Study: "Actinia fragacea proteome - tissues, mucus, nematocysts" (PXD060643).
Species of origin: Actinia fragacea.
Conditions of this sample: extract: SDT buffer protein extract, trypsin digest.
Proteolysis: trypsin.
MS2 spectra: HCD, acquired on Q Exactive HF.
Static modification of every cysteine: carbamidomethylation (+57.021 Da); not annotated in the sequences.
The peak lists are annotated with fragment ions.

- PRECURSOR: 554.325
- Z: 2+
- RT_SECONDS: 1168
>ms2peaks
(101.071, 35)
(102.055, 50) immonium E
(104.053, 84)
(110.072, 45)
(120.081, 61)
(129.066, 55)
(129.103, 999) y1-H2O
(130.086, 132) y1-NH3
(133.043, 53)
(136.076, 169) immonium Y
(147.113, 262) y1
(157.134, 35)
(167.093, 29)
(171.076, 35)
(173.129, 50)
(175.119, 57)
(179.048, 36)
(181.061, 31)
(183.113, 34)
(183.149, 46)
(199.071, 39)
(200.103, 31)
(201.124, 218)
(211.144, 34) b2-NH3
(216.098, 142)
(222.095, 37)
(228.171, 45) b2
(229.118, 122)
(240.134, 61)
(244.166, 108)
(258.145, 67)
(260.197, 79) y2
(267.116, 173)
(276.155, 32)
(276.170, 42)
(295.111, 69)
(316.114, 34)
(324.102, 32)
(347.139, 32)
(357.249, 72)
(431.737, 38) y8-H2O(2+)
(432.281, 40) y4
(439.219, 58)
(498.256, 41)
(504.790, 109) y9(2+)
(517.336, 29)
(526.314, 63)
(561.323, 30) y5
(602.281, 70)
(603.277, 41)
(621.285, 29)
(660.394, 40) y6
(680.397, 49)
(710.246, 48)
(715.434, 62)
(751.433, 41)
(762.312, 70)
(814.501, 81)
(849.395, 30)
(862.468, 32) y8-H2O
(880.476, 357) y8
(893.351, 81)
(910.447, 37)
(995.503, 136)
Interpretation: VKGYVETALK
Reliability: 99%
Mods: none
Monoisotopic mass: 1106.6336 Da
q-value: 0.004
From protein: Tetraspanin (LOC116302478, A0A6P8IM04)
Residues: 110-119